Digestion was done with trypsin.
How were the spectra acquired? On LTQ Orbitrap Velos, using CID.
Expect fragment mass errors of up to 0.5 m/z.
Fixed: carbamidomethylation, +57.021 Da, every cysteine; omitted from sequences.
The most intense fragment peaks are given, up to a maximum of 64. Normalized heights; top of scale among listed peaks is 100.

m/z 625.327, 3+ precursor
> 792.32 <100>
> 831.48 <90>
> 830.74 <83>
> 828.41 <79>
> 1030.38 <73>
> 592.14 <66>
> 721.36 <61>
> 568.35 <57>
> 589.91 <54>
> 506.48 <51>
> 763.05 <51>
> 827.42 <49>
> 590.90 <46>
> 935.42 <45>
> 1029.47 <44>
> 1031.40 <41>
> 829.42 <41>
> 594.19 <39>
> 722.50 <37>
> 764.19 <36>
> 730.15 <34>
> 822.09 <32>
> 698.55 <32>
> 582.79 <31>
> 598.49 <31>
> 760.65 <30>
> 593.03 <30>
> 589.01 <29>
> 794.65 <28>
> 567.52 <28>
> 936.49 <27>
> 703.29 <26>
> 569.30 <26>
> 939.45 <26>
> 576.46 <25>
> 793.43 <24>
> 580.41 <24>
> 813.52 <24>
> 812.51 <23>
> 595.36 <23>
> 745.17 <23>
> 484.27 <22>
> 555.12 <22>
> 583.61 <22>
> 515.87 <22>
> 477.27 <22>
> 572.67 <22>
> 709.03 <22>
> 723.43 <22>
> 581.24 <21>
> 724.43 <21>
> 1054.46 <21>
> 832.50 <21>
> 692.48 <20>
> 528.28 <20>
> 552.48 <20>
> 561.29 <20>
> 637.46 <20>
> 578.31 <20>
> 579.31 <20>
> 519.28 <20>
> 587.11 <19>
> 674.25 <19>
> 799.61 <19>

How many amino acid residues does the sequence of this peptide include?
Number of residues: 16.

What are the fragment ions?
792.32: y7
830.74: y14++
592.14: y5 or y10++
721.36: y6
763.05: y13++
935.42: b8
722.50: y6 isotope
698.55: y12++
936.49: b8 isotope
703.29: y6-H2O
939.45: y8
793.43: y7 isotope
477.27: y4
1054.46: y9
561.29: b5-NH3
578.31: b5

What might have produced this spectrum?
NVK[+8.0142]EVLEDFAEDGEK[+8.0142]K[+8.0142] (prob. 0.99)

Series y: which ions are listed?
y4, y6, y7, y8, y9, y12, y13 and y14.

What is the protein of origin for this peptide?
Dynamin-like GTPase OPA1, mitochondrial (OPA1, O60313), residues 909 to 924.

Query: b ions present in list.
b5 and b8.